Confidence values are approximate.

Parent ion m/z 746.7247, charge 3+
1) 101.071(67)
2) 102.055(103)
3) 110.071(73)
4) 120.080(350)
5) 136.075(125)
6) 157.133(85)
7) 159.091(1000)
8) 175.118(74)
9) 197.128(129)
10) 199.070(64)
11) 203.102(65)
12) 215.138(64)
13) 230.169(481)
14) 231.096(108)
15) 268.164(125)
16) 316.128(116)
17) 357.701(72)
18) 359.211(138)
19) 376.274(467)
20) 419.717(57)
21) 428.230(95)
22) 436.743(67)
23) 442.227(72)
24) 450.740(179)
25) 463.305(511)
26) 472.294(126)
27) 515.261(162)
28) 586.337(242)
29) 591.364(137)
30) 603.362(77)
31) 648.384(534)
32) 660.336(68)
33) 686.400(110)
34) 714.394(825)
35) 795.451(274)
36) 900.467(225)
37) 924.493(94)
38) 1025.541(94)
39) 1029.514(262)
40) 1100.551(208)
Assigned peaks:
376.274,y1 +K(+229.16)
463.305,y2 +S
591.364,y3 +Q
648.384,y4 +G
795.451,y5 +F
924.493,y6 +E
1025.541,y7 +T
359.211,b1 +(+229.16)-E
472.294,b2 +L
586.337,b3 +N
714.394,b4 +Q
900.467,b5 +W
1029.514,b6 +E
1100.551,b7 +A
686.400,a4
197.128,internal-LT-H2O
203.102,internal-TE-CO
215.138,internal-LT
231.096,internal-TE
316.128,internal-WE
101.071,immonium Q
102.055,immonium E
120.080,immonium F
159.091,immonium W
230.169,tag ion
Likeliest peptide: (+229.16)-ELNQWEALTEFGQSK(+229.16)
Confidence in the match: strong, 90%
Next best: none
Elemental formula: C95[13C]8H158N22[15N]2O31
Monoisotopic mass: 2237.1734 Da
Precursor mass error: -9.4 ppm
Matched intensity: 83%
Bonds covered: 14 of 14
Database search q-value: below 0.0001
Residues whose order the peaks leave open: none

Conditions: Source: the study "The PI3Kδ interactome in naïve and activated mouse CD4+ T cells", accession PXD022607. Source species: Mus musculus. Sample details: material: CD4+ T cell blasts; extract: streptavidin affinity purification; mixed: p110δ-AviTag vs control pull-down, unstimulated vs TCR-stimulated. The protein sample was treated with trypsin for digestion. These are HCD spectra acquired on Q Exactive Plus.